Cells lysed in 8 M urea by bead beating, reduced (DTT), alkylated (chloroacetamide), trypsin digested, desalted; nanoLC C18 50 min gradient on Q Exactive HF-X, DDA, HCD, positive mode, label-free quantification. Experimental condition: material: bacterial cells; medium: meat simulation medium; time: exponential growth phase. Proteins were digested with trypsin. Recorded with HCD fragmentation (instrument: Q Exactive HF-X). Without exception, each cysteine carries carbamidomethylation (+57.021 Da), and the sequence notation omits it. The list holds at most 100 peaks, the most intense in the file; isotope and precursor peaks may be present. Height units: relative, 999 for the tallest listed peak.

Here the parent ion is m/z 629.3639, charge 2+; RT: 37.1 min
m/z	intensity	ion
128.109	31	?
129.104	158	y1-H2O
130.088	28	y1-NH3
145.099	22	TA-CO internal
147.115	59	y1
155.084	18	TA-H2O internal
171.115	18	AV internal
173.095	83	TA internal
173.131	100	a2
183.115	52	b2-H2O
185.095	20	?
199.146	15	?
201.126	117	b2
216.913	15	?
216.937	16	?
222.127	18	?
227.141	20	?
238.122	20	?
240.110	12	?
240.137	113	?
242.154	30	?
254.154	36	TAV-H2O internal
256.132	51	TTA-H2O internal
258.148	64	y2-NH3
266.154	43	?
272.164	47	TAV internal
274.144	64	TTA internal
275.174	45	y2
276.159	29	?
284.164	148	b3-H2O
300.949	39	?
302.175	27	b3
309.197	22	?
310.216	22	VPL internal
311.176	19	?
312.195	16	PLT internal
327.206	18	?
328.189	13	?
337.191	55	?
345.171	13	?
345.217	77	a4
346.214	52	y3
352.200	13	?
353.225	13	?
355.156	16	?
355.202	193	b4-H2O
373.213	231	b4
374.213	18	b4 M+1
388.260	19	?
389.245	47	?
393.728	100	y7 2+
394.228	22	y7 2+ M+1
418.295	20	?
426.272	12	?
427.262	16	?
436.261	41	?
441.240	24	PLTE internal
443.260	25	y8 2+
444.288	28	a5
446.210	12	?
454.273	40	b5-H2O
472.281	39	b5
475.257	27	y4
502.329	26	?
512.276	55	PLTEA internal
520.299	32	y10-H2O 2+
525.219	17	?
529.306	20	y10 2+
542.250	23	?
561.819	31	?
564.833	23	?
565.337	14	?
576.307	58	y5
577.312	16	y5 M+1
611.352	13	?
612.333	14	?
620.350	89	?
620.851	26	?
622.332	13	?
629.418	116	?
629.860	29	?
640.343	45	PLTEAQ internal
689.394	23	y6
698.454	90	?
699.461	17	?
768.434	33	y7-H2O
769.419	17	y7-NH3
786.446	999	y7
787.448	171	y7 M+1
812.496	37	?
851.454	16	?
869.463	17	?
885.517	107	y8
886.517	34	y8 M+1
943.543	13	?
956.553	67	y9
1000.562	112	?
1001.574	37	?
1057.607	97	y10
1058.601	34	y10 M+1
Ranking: {"VTTAVPLTEAQK": "almost certain, 99%"}
Formula: C55H96N14O19
Error: +12.4 ppm
Matched intensity: 71%
Bonds covered: 10 of 11
Species: Carnobacterium divergens
Precursor neutral mass: 1256.713 Da
Order not shown by the fragments: V1-T2